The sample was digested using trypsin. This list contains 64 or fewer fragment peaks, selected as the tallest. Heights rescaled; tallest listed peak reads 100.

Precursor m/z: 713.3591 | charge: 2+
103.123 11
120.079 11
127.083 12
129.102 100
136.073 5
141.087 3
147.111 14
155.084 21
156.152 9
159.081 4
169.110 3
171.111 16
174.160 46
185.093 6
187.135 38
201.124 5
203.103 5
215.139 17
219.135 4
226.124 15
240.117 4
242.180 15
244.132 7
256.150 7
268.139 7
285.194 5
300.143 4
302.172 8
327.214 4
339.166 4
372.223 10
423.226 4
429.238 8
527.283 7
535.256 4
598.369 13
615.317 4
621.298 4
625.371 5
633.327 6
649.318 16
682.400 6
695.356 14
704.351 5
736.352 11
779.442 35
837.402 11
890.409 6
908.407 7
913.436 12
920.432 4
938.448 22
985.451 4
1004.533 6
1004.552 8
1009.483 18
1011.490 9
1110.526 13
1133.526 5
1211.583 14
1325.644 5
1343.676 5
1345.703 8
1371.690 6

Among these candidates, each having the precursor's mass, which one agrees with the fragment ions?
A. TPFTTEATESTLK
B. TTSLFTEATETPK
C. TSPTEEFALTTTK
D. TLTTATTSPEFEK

Option D, TLTTATTSPEFEK.

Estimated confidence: almost certain
Fragment assignments: 147.111 is y1, 423.226 is y3, 649.318 is y5, 736.352 is y6, 837.402 is y7, 938.448 is y8, 1009.483 is y9, 1110.526 is y10, 1211.583 is y11, 215.139 is b2, 129.102 is y1-H2O, 920.432 is y8-H2O, 704.351 is prec-H2O²⁺, 120.079 is Imm-F